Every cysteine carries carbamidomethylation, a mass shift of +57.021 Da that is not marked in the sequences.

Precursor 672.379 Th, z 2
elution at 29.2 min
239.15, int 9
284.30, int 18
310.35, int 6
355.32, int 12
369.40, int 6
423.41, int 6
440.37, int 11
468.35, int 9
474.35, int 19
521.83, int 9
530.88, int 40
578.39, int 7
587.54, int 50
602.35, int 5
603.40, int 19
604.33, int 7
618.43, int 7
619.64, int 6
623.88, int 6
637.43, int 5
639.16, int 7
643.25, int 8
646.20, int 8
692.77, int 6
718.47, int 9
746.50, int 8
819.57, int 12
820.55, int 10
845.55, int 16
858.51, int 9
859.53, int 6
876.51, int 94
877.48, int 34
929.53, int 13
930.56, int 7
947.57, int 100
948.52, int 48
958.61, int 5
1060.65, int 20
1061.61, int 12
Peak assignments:
474.35	y4
603.40	y5
718.47	y6
819.57	y7
876.51	y8
947.57	y9
1060.65	y10
530.88	y10++
587.54	y11++
284.30	b3
468.35	b5
858.51	y8-H2O
929.53	y9-H2O
521.83	y10-H2O++
578.39	y11-H2O++
369.40	a4
440.37	a5
604.33	y5 isotope
877.48	y8 isotope
948.52	y9 isotope
1061.61	y10 isotope
Match: GILIAGTDEQKAK
Confidence: confident, 99%
Not ruled out: none found
Matched intensity: 79% | Bond coverage: 8 of 12 | Stretches of unproven order: G1-I2, Q10-K13

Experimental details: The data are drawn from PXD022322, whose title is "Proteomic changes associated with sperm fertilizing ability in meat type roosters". Sample from Gallus gallus. Sample details: material: spermatozoa. The proteins underwent trypsin digestion. Instrument used: LTQ Orbitrap Velos. The fragment scans are low resolution (about ±0.5 m/z).